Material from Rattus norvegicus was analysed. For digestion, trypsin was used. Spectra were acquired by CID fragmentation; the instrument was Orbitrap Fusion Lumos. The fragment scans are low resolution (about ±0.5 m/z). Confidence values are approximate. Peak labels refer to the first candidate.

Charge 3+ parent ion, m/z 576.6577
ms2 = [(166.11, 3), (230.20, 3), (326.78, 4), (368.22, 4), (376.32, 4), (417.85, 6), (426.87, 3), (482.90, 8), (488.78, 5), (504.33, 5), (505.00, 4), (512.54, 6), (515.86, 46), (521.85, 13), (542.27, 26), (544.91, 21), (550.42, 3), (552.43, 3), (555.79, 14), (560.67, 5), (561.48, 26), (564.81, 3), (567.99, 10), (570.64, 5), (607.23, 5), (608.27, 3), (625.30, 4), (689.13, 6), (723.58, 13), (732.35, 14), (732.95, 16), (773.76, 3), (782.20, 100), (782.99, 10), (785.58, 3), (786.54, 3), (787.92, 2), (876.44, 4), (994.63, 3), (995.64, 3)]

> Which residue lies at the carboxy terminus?
That is phenylalanine (F).

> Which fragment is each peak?
166.11  y1 +F
607.23  y6
876.44  y8 +LR
326.78  b4(2+)
426.87  b6(2+) +TV
561.48  b8(2+) +LR
689.13  b11(2+) +PSA
732.35  b12(2+) +S
782.20  b13(2+) +V
521.85  b13(3+)
552.43  b8-18(2+)
723.58  b12-18(2+)
515.86  b13-18(3+)

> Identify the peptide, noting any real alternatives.
* (tmt)-GHEVTVLRPSASVF (0.99)

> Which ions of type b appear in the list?
b4, b6, b8, b11, b12 and b13.

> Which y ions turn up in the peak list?
y1, y6 and y8.

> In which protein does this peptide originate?
UDP-glucuronosyltransferase (Ugt2b35, F7FMW8), residues 50 to 63.

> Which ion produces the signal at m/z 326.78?
At m/z 326.78: b4(2+), corresponding to the first 4 residues (GHEV), charge 2+.